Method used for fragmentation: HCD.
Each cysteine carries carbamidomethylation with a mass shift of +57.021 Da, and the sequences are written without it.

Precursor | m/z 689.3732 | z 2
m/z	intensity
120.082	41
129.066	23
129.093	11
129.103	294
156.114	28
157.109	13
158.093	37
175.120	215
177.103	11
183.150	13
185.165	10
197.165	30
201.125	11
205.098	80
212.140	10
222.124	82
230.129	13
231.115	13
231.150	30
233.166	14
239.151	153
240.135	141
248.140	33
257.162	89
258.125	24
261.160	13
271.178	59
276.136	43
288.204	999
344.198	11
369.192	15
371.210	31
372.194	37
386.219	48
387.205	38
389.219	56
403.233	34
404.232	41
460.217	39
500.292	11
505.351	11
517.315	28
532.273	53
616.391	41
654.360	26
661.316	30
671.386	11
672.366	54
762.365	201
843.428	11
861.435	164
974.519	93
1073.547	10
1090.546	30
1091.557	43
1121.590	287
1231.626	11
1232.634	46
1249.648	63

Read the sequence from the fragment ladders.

The precursor ion (m/z 689.3732, charge 2+) has a neutral mass of 1376.732 Da.

The y ions, taken from the C-terminus, build up from water plus a proton (19.018):
y1 175.120: +156.102 = R
y2 288.204: +113.084 = L/I
y3 403.233: +115.029 = D
y4 532.273: +129.040 = E
y5 661.316: +129.043 = E
y6 762.365: +101.049 = T
y7 861.435: +99.070 = V
y8 974.519: +113.084 = L/I
y9 1121.590: +147.071 = F
y10 1249.648: +128.058 = Q
MH+ - last y ion: 128.09 = K

b-ion series, N-terminus onward, starting at 1.007 (a proton):
b2 257.162: +256.155 = a gap that fits K + Q (order open)
b3 404.232: +147.070 = F
b4 517.315: +113.083 = L/I
b5 616.391: +99.076 = V
b? 1090.546: +474.155 = an unread stretch
The last b ion falls 269.18 short of MH+ minus water, which corresponds to a gap that fits L/I + R (order open)

matched_peptide = KQFLVTEEDIR; calculated_mass = 1376.730 Da. The steps do not tell L from I, so the letters chosen there are not shown by the ladders.

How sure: 0.99
Annotation: y1 at 175.120; y2 at 288.204; y3 at 403.233; y4 at 532.273; y5 at 661.316; y6 at 762.365; y7 at 861.435; y8 at 974.519; y9 at 1121.590; y10 at 1249.648; b2 at 257.162; b3 at 404.232; b4 at 517.315; b5 at 616.391; b9 at 1090.546; y1-H2O at 157.109; y1-NH3 at 158.093; y2-NH3 at 271.178; y7-H2O at 843.428; y10-H2O at 1231.626; b2-H2O at 239.151; b2-NH3 at 240.135; b3-H2O at 386.219; b3-NH3 at 387.205; b4-NH3 at 500.292; int(VT) at 201.125; int(FL-CO) at 233.166; int(QF-CO) at 248.140; int(FL) at 261.160; int(QF) at 276.136; int(QFL) at 389.219; F immonium at 120.082